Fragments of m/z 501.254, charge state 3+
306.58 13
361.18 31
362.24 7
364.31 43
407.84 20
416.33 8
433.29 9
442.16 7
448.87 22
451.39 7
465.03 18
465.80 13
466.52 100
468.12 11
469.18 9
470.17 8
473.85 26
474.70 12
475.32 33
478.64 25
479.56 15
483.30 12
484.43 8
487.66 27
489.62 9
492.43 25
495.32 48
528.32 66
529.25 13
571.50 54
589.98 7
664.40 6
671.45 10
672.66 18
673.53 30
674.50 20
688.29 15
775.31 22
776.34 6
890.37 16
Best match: (+304.21)-GLHDSC(+57.02)PGQAR, probability 0.99
Theoretical neutral mass: 1500.7428 Da; Intensity explained: 38%; Backbone bonds with an ion: 7 of 10; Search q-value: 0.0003; Taxon: Homo sapiens; Precursor neutral mass: 1500.740 Da; Order not fixed by the main ion series: P7-A10
Assigned peaks: 362.24 is b1, 364.31 is b4++, 407.84 is b5++, 475.32 is b2, 487.66 is b6++, 495.32 is prec-H2O+++, 528.32 is y5, 529.25 is y5 M+1, 664.40 is b10++, 688.29 is y6, 775.31 is y7, 776.34 is y7 M+1, 890.37 is y8

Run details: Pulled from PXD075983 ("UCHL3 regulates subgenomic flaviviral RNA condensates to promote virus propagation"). The sample was obtained from Homo sapiens. Biotin-labelled proteins captured on streptavidin magnetic beads, eluted by boiling, digested, TMT labelled, peptides fractionated; LC-MS/MS on Q Exactive Orbitrap. Recorded for this sample: strain: HEK293; material: streptavidin pulldown of cell lysate; extract: biotinylated proteins (BASU proximity labelling, streptavidin enrichment); mixed conditions: ZIKV sfRNA-BoxB or control RNA motif, Zika virus or mock infection. Protein cleavage by trypsin. Acquired on Q Exactive HF with CID. Fragments were measured at unit resolution, so match them within 0.5 m/z.